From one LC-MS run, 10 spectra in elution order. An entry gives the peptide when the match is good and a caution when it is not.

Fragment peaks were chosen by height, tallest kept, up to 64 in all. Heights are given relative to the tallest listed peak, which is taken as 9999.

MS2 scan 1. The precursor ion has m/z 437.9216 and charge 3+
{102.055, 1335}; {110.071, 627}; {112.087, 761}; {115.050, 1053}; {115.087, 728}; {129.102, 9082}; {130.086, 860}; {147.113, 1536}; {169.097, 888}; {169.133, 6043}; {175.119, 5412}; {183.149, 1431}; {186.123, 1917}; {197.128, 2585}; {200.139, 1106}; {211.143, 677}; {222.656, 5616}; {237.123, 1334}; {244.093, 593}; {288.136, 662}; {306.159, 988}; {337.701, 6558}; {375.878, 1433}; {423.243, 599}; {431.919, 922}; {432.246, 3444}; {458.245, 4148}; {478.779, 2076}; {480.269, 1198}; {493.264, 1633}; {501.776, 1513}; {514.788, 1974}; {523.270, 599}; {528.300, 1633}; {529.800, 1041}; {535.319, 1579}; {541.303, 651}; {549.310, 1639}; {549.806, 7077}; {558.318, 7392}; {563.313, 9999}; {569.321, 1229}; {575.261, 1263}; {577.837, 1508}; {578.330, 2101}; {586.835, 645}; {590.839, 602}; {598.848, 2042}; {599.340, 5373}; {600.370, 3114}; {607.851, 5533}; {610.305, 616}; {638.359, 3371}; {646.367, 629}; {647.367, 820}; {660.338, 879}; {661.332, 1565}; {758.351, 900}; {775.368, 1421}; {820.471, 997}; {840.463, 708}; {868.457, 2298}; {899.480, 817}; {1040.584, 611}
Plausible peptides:
  GKPIAVGRPEMR isolated at M+1 (confidence 0.75)
Fragment ions: {"175.12": "y1", "306.16": "y2", "458.25": "y8++", "514.79": "y9++", "563.31": "y10++", "375.88": "y10+++", "186.12": "b2", "169.10": "b2-NH3", "102.06": "imm(E)", "112.09": "imm(R-NH3)"}

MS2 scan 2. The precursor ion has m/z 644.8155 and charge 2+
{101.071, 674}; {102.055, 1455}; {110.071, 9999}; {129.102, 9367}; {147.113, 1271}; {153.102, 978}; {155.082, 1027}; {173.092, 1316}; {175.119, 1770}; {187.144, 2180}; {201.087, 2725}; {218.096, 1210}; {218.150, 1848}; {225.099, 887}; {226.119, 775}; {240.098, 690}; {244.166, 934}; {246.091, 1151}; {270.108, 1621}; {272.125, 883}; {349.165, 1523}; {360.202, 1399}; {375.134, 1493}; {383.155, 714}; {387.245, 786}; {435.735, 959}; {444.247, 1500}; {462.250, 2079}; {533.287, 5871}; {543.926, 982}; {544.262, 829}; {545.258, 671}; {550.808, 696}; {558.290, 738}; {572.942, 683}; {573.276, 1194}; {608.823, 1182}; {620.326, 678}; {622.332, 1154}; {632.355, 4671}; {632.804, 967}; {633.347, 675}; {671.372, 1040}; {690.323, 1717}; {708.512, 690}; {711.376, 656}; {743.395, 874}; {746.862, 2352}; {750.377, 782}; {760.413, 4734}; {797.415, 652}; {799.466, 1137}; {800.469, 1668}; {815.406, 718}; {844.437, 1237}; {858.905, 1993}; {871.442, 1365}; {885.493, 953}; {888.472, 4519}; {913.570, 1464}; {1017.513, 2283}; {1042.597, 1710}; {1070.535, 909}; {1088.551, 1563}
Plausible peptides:
  EAAEQQVALC(pam)R (confidence 0.90)
Mods: propionamide on C10; Chemical formula: C52H89N17O19S; Intensity explained: 36%; Taxon: Akkermansia muciniphila
Fragment ions: {"175.12": "y1", "349.17": "y2", "462.25": "y3", "533.29": "y4", "632.36": "y5", "760.41": "y6", "888.47": "y7", "1017.51": "y8", "1088.55": "y9", "201.09": "b2", "272.13": "b3", "871.44": "y7-NH3", "1070.54": "y9-H2O", "383.16": "b4-H2O", "102.06": "a1", "173.09": "a2", "101.07": "imm(Q)"}

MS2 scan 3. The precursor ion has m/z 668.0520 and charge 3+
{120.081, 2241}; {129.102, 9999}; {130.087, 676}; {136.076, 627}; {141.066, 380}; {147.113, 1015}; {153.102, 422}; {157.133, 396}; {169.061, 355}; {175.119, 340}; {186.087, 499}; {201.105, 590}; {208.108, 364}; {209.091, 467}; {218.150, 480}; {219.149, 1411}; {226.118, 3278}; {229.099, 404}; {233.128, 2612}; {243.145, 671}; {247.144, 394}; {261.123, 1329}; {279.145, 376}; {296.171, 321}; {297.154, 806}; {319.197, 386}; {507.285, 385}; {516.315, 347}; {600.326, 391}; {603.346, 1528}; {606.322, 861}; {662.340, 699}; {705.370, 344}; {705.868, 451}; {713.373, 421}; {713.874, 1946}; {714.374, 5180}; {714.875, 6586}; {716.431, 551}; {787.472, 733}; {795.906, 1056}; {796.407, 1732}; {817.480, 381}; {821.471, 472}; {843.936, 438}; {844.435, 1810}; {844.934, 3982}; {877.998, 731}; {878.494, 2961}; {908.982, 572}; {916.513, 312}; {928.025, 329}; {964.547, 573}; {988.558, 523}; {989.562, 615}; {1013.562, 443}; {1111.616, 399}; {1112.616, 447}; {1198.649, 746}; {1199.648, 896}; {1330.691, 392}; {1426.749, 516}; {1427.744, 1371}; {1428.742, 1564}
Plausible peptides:
  FVNGLRVTTPEAISIVER isolated at M+1 (confidence 0.85)
Mods: none; Chemical formula: C89H149N25O27; Intensity explained: 18%; Taxon: Akkermansia muciniphila
Fragment ions: {"175.12": "y1", "516.32": "y4", "603.35": "y5", "716.43": "y6", "787.47": "y7", "916.51": "y8", "1013.56": "y9", "507.29": "y9++", "878.00": "y16++", "247.14": "b2", "988.56": "b9", "219.15": "a2", "120.08": "imm(F)", "878.49": "y16++ isotope", "989.56": "b9 isotope"}

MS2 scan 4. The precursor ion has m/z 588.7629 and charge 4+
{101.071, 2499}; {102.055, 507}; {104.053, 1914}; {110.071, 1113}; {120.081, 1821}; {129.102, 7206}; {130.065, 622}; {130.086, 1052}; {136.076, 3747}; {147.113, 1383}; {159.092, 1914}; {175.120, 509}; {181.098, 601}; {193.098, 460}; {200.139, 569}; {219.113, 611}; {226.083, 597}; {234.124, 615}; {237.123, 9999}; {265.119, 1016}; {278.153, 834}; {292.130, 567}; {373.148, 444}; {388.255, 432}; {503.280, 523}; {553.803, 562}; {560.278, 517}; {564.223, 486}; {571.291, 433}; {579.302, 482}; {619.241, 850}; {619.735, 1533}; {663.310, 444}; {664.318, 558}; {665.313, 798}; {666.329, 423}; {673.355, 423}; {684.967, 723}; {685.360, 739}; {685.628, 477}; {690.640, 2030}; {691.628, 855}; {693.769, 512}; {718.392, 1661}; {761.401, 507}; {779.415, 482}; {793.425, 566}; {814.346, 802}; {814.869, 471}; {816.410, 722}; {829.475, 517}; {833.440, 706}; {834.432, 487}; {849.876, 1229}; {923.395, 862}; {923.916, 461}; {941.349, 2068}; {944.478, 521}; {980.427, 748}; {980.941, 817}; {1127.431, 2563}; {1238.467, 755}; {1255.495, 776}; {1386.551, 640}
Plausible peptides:
  TYQNFAKLMQWCDDCT(-h2o)KM(ox)K (confidence 0.55)
  TYQNFAKLMQWCD(-h2o)DCTKM(ox)K (confidence 0.15)
  TYQNFAKLMQWCDD(-h2o)CTKM(ox)K (confidence 0.15)
Taxon: Akkermansia muciniphila
Fragment ions (top candidate): {"147.11": "y1", "941.35": "y8", "1127.43": "y9", "564.22": "y9++", "1255.50": "y10", "1386.55": "y11", "693.77": "y11++", "814.35": "y13++", "849.88": "y14++", "923.40": "y15++", "980.43": "y16++", "265.12": "b2", "129.10": "y1-H2O", "130.09": "y1-NH3", "1238.47": "y10-NH3", "619.24": "y10-H2O++", "619.74": "y10-NH3++", "237.12": "a2", "200.14": "int AK", "219.11": "int FA", "292.13": "int YQ", "101.07": "imm(Q)", "104.05": "imm(M)", "120.08": "imm(F)", "136.08": "imm(Y)", "159.09": "imm(W)"}

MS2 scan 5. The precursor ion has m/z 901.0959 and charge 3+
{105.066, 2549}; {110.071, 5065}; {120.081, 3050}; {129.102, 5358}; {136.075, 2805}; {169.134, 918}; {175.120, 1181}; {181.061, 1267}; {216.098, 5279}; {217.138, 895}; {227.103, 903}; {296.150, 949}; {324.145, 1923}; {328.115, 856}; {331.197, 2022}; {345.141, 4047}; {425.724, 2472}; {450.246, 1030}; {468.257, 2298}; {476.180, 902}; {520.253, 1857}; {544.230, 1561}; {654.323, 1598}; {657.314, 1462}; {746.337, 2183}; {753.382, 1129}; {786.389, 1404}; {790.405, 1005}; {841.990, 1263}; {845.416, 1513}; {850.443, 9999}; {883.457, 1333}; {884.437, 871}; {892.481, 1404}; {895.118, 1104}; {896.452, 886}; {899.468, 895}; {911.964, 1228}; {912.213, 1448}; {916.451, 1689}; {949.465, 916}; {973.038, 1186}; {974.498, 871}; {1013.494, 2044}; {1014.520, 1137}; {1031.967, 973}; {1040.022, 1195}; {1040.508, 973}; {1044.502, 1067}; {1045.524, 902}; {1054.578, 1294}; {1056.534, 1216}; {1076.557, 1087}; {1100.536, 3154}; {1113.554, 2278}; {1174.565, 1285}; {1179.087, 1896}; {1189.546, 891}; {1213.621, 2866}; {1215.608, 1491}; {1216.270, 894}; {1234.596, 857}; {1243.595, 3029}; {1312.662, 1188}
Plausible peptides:
  SQEMFMN(deam)NMKFVLSYPVADHPSK (confidence 0.35)
  SQEMFMNN(deam)MKFVLSYPVADHPSK (confidence 0.35)
  SQEMFMNNMKFVLSYPVADHPSK isolated at M+1 (confidence 0.15)
Taxon: Akkermansia muciniphila
Fragment ions (top candidate): {"331.20": "y3", "468.26": "y4", "654.32": "y6", "753.38": "y7", "850.44": "y8", "425.72": "y8++", "1013.49": "y9", "1100.54": "y10", "1213.62": "y11", "1243.60": "y21++", "216.10": "b2", "345.14": "b3", "476.18": "b4", "129.10": "y1-H2O", "450.25": "y4-H2O", "328.12": "b3-NH3", "520.25": "int PVADH", "110.07": "imm(H)", "120.08": "imm(F)", "136.08": "imm(Y)"}

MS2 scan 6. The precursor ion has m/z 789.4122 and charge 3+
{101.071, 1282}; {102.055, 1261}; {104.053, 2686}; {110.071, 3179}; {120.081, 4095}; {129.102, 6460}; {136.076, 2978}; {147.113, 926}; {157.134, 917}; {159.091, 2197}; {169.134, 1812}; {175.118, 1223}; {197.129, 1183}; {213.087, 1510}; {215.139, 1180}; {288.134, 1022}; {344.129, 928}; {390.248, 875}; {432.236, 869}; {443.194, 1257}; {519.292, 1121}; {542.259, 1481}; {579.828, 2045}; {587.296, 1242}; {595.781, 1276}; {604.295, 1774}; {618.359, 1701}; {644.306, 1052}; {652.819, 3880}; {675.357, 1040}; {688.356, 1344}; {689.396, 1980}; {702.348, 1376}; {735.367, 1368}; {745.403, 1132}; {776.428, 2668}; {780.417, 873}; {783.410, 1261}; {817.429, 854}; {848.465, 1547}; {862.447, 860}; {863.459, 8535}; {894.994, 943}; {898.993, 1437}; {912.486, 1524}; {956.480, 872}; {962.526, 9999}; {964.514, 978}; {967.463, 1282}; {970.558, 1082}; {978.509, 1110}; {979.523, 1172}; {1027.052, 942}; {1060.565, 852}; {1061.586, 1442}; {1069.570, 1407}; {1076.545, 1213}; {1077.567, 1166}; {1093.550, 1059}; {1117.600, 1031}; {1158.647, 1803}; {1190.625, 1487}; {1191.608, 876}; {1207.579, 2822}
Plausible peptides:
  MPDVVKFFENPVVSSAVESRK isolated at M+1 (confidence 0.99)
Mods: none; Chemical formula: C106H169N27O32S; Intensity explained: 68%; Taxon: Akkermansia muciniphila
Fragment ions: {"147.11": "y1", "390.25": "y3", "519.29": "y4", "618.36": "y5", "689.40": "y6", "776.43": "y7", "863.46": "y8", "432.24": "y8++", "962.53": "y9", "1061.59": "y10", "1158.65": "y11", "579.83": "y11++", "912.49": "y16++", "1117.60": "y20++", "745.40": "y20+++", "344.13": "b3", "443.19": "b4", "542.26": "b5", "817.43": "b7", "964.51": "b8", "1093.55": "b9", "1207.58": "b10", "604.30": "b10++", "652.82": "b11++", "702.35": "b12++", "129.10": "y1-H2O", "1060.57": "y19-NH3++", "595.78": "b10-NH3++", "644.31": "b11-NH3++", "783.41": "p-NH3+++", "169.13": "int PV-CO", "197.13": "int PV", "213.09": "int PD", "102.06": "imm(E)", "104.05": "imm(M)", "120.08": "imm(F)"}

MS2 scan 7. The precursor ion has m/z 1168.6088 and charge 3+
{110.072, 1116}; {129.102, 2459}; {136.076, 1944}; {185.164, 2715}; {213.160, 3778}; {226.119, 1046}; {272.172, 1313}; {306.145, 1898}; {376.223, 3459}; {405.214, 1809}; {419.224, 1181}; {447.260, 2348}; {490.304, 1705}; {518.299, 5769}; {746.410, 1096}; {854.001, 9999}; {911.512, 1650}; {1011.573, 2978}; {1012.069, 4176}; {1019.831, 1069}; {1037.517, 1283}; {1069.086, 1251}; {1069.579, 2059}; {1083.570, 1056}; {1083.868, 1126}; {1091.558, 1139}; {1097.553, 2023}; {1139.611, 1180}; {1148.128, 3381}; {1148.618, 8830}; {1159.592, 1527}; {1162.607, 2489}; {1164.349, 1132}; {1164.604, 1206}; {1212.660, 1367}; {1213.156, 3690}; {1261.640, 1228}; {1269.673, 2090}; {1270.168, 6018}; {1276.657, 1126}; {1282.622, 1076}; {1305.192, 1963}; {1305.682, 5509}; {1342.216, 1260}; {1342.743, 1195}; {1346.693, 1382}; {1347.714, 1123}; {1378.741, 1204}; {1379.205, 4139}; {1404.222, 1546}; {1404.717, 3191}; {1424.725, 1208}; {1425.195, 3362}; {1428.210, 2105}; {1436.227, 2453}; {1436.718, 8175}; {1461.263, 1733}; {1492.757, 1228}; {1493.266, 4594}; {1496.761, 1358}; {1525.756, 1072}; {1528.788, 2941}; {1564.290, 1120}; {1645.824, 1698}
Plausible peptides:
  IVYAAIDM(ox)AN(deam)EGTDSIDPLEVITRAIENAKPR isolated at M+1 (confidence 0.85)
Mods: oxidation on M8 and deamidation on N10; Chemical formula: C151H248N40O53S; Intensity explained: 68%; Taxon: Akkermansia muciniphila
Fragment ions: {"272.17": "y2", "854.00": "y15++", "911.51": "y16++", "1011.57": "y18++", "1069.09": "y19++", "1148.13": "y21++", "1212.66": "y22++", "1270.17": "y23++", "1305.68": "y24++", "1379.21": "y25++", "1436.72": "y26++", "1493.27": "y27++", "1528.79": "y28++", "1564.29": "y29++", "1645.82": "y30++", "1097.55": "y30+++", "213.16": "b2", "376.22": "b3", "447.26": "b4", "518.30": "b5", "746.41": "b7", "1139.61": "y21-NH3++", "1261.64": "y23-NH3++", "1404.72": "y26-CH4SO++", "1428.21": "y26-NH3++", "1496.76": "y28-CH4SO++", "185.16": "a2", "490.30": "a5", "1162.61": "p-NH3+++", "306.15": "int YAA", "405.21": "int VYAA", "136.08": "imm(Y)", "1012.07": "y18++ isotope", "1069.58": "y19++ isotope", "1213.16": "y22++ isotope"}

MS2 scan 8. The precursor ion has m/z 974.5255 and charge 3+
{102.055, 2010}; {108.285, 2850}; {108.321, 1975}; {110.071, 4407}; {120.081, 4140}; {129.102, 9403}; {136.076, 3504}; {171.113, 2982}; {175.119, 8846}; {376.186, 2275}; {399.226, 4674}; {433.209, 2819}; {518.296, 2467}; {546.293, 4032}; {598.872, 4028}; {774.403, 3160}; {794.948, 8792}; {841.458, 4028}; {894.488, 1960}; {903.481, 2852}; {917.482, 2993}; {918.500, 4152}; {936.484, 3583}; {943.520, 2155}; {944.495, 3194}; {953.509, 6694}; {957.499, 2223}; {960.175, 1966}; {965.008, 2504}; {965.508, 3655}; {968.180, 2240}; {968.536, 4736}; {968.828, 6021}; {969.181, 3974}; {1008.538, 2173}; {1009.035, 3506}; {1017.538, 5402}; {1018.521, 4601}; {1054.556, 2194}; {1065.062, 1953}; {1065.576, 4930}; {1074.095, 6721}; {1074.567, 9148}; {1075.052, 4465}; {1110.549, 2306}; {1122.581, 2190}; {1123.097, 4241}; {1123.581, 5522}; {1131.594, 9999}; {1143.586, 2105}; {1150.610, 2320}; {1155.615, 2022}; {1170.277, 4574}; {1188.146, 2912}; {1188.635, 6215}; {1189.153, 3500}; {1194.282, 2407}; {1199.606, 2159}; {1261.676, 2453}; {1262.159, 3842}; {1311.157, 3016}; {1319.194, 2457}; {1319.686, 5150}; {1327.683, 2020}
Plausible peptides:
  LGIDFLDLQTTDNFMPPLRALFARR isolated at M+1 (confidence 0.90)
Mods: none; Chemical formula: C133H210N36O36S; Intensity explained: 41%; Taxon: Akkermansia muciniphila
Fragment ions: {"175.12": "y1", "598.87": "y10++", "794.95": "y13++", "953.51": "y16++", "1017.54": "y17++", "1131.59": "y19++", "1188.15": "y20++", "1261.68": "y21++", "1319.19": "y22++", "917.48": "y23+++", "171.11": "b2", "399.23": "b4", "546.29": "b5", "774.40": "b7", "1008.54": "y17-H2O++", "1009.04": "y17-NH3++", "1065.58": "y18-NH3++", "1122.58": "y19-H2O++", "518.30": "a5", "968.18": "p-H2O+++", "376.19": "int IDF", "433.21": "int GIDF", "120.08": "imm(F)", "1319.69": "y22++ isotope"}

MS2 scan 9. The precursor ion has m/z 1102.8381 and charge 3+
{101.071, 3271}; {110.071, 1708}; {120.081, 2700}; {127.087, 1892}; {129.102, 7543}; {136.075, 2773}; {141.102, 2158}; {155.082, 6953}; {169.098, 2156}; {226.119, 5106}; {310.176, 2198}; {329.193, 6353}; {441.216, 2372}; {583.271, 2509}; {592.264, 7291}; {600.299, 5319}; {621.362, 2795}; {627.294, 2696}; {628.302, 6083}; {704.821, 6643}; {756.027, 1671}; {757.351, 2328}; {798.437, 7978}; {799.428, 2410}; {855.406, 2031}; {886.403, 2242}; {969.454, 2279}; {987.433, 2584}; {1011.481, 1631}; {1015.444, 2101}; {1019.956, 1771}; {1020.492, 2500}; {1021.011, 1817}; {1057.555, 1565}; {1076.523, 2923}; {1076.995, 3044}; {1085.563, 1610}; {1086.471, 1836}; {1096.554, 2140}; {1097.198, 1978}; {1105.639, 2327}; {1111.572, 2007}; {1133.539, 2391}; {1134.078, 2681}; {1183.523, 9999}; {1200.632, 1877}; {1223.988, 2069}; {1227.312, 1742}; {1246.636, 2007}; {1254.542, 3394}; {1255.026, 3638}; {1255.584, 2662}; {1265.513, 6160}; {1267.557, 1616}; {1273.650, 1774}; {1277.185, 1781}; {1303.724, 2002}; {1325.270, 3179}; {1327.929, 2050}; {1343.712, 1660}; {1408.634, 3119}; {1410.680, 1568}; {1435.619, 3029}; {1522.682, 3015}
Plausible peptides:
  VVKEENVPPILAEMCMSGLYDSTGDWMYK isolated at M+1 (confidence 0.90)
Mods: none; Chemical formula: C146H225N33O46S4; Intensity explained: 27%; Taxon: Akkermansia muciniphila
Fragment ions: {"310.18": "y2", "441.22": "y3", "627.29": "y4", "987.43": "y8", "1265.51": "y10", "1435.62": "y12", "1254.54": "y22++", "798.44": "b7", "1105.64": "b10", "1021.01": "b19++", "129.10": "y1-H2O", "621.36": "int PPILAE", "136.08": "imm(Y)", "628.30": "y4 isotope"}

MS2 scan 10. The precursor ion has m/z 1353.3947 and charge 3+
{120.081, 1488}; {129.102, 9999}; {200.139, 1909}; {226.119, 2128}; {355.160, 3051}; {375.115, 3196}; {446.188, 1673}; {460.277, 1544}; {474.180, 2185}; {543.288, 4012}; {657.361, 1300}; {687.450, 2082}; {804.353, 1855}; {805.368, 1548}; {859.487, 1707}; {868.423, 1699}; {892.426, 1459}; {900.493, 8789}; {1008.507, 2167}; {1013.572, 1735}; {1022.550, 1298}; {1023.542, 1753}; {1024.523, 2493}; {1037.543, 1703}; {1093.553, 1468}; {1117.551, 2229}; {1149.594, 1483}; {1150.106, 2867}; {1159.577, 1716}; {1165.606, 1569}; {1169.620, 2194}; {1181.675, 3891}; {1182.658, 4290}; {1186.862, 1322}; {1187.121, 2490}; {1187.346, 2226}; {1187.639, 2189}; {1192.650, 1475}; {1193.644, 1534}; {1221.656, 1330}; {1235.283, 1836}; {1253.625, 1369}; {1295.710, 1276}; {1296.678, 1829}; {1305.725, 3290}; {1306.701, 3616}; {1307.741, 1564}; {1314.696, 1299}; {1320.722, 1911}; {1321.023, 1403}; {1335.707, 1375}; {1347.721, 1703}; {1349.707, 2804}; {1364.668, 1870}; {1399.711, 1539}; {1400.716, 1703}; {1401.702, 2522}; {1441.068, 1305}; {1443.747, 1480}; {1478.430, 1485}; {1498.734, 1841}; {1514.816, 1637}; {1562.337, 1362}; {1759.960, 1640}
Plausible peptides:
  SLFPAGNALHLALPEQVPGAPGLEYAFN(deam)PALPFLPSPSR isolated at M+1 (confidence 0.70)
  SLFPAGNALHLALPEQVPGAPGLEYAFNPALPFLPSPSR isolated at M+2 (confidence 0.15)
Taxon: Akkermansia muciniphila
Fragment ions (top candidate): {"543.29": "y5", "900.49": "y8", "1013.57": "y9", "1181.68": "y11", "1296.68": "y12", "1443.75": "y13", "1514.82": "y14", "1037.54": "y19++", "1150.11": "y22++", "1008.51": "b10", "1192.65": "b12", "1305.73": "b13", "226.12": "int PAG", "355.16": "int PEQ", "120.08": "imm(F)", "1193.64": "b12 isotope"}

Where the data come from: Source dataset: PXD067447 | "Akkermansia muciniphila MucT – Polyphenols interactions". The sample material stems from Akkermansia muciniphila ATCC BAA-835. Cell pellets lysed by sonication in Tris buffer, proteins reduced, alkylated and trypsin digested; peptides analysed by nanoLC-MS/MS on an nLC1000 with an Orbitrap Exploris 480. Experimental condition: strain: MucT (ATCC BAA-835); material: cells; medium: basal medium; treatment: vehicle control; time: 21 h. Cleaved with trypsin. Instrument and fragmentation method: Orbitrap Exploris 480, HCD.